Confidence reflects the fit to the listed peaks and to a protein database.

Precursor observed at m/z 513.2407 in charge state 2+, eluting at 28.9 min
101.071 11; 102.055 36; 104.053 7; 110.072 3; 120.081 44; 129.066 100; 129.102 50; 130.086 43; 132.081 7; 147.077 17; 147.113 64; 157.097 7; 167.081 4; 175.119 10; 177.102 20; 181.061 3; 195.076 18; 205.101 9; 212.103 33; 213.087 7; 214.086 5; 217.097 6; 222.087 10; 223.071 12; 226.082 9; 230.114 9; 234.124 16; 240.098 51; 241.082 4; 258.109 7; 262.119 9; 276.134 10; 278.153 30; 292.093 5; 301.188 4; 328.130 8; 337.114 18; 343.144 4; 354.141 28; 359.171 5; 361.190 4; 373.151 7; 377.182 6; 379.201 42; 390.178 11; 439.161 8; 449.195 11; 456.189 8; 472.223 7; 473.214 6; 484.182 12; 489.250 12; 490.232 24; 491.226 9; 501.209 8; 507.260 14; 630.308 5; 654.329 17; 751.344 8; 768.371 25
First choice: EQNFQTMK [secure, 99%]
Mods: none
Calculated monoisotopic mass: 1024.4648 Da
Intensity explained: 61%
Cleavages seen: 6 of 7
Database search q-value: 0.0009
Taxon: Equus caballus
Order not fixed by the main ion series: E1-Q2
Peak assignments: immonium Q 101.071, a1 102.055, immonium M 104.053, immonium F 120.081, y1-H2O 129.102, y1-NH3 130.086, y1 147.113, a2 230.114, int. NF-CO 234.124, b2-H2O 240.098, b2-NH3 241.082, b2 258.109, int. NF 262.119, int. FQ 276.134, y2 278.153, b3-H2O 354.141, int. FQT-H2O 359.171, y3-H2O 361.190, int. FQT 377.182, y3 379.201, int. QNF 390.178, y4-H2O 489.250, y4-NH3 490.232, int. NFQT 491.226, b4-H2O 501.209, y4 507.260, y5 654.329, y6-NH3 751.344, y6 768.371

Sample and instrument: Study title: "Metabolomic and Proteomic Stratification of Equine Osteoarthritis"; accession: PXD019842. Source organism: Equus caballus. Sample details: material: synovial fluid; extract: ProteoMiner depleted. Digested with trypsin. Source instrument: Q Exactive.